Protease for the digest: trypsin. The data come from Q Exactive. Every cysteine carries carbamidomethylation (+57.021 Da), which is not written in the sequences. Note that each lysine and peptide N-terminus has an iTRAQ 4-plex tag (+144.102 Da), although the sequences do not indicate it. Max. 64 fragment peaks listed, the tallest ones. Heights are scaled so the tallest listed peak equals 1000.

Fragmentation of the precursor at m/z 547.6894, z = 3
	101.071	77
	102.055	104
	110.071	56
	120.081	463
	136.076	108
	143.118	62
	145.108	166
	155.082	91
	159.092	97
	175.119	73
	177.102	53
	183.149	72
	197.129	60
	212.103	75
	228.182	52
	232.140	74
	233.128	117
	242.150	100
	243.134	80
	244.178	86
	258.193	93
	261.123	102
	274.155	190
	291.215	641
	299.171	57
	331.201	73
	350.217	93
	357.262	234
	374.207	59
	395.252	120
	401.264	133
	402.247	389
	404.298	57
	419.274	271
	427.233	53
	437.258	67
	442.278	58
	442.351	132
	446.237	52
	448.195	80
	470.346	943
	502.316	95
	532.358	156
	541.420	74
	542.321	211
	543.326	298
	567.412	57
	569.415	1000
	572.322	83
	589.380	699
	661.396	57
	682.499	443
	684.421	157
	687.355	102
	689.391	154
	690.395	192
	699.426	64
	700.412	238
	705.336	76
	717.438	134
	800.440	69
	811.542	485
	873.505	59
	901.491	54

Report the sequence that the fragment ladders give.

The precursor has m/z 547.6894 and charge 3+, which gives a neutral mass of 1640.046 Da.

y ladder as read from the C-terminus, with water plus a proton (19.018) as the base:
y1 291.215: +272.197 = K(+144.10)
y2 419.274: +128.059 = Q
y3 532.358: +113.084 = L/I
y4 589.380: +57.022 = G
y5 717.438: +128.058 = Q
From the end of the y ladder to the whole peptide (MH+): 923.62 = a gap that this step does not resolve

b ions read from the N-terminal end; the starting point is a proton (1.007):
b1 244.178: +243.171 = V with the terminal +144.10
b2 357.262: +113.084 = L/I
b3 470.346: +113.084 = L/I
b4 569.415: +99.069 = V
b5 682.499: +113.084 = L/I
b6 811.542: +129.043 = E

Across the two ladders, b 811.542 to the complement of y 717.438: 113.08 = L/I

Spectrum assigned to VLLVLELQGLQK (calc. 1640.048 Da). The mass differences alone cannot distinguish L from I.

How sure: 0.99
Annotated peaks:
- 101.07: immonium Q
- 102.06: immonium E
- 145.11: cleaved tag
- 242.15: int LQ
- 243.13: int LE
- 244.18: b1
- 291.22: y1
- 299.17: int LQG
- 357.26: b2
- 401.26: y2-H2O
- 402.25: y2-NH3
- 419.27: y2
- 427.23: int QGLQ
- 442.35: a3
- 470.35: b3
- 532.36: y3
- 541.42: a4
- 569.42: b4
- 589.38: y4
- 682.50: b5
- 700.41: y5-NH3
- 717.44: y5
- 811.54: b6